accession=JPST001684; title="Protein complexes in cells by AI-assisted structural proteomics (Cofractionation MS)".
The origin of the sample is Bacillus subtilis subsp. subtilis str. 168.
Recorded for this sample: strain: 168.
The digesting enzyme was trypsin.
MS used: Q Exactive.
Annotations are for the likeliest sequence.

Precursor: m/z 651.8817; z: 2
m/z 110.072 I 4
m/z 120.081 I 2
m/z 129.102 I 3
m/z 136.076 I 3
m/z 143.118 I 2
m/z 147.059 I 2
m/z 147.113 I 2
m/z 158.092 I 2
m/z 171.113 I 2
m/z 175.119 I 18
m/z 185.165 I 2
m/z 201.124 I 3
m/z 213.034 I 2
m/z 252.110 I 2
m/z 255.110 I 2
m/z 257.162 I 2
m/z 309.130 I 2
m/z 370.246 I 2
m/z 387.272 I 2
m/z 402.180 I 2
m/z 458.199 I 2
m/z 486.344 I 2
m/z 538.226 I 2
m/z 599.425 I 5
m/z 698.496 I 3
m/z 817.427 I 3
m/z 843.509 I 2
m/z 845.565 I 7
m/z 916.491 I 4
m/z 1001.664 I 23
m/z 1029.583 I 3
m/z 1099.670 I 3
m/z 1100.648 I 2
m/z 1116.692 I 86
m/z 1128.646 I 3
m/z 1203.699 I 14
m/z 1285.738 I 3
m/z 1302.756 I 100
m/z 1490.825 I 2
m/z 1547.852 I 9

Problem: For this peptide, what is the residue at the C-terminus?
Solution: The residue is arginine (R).

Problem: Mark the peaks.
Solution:
- immonium F, 120.081
- y1-NH3, 158.092
- y1, 175.119
- y2-NH3, 257.162
- y3-NH3, 370.246
- y3, 387.272
- b4, 458.199
- y4, 486.344
- y5, 599.425
- y6, 698.496
- b7, 817.427
- y7, 845.565
- b8, 916.491
- y8, 1001.664
- b9, 1029.583
- y9-NH3, 1099.670
- a10, 1100.648
- y9, 1116.692
- b10, 1128.646
- p, 1302.756

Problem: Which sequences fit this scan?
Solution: ADDRFVLVLVR (confidence 99%)

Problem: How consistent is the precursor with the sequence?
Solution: A theoretical m/z of 651.8801 puts the error at +2.5 ppm.